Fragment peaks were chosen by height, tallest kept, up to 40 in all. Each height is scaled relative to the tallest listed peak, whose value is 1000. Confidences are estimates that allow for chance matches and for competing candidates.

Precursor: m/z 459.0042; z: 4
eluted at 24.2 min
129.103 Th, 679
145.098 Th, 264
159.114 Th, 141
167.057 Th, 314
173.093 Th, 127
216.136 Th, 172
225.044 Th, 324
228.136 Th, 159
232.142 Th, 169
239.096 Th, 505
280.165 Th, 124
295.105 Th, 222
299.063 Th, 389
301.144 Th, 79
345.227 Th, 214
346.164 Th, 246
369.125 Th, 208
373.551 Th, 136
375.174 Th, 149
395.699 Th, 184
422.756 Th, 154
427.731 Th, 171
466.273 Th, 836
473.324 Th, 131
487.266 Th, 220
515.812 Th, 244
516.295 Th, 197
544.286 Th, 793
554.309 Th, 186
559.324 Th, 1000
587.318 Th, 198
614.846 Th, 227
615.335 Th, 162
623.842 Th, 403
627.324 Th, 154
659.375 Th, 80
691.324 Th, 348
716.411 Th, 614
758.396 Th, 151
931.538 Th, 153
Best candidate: TAKQSAESVSKGGEKLGR - 99%
Mods: none
Elemental formula: C75H133N25O28
Calculated mass: 1831.9752 Da
Share of listed intensity explained: 46%
Source protein: Mitochondrial import inner membrane translocase subunit TIM44 (TIMM44, O43615)
Observed mass: 1831.988 Da
Residues the ladder does not order: T1-A2, K3-A6, G12-E14, G17-R18
Annotation: y2 = 232.142; y3 = 345.227; y4 = 473.324; y7 = 716.411; y8^2 = 422.756; y9 = 931.538; y9^2 = 466.273; y10^2 = 515.812; y11^2 = 559.324; y12^2 = 623.842; y16^3 = 554.309; b2 = 173.093; b6 = 587.318; y12-NH3^2 = 615.335; y15-NH3^2 = 758.396; a2 = 145.098; int(SK) = 216.136

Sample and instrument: The biological source of the sample is Homo sapiens. The protein sample was treated with trypsin for digestion. These are HCD spectra.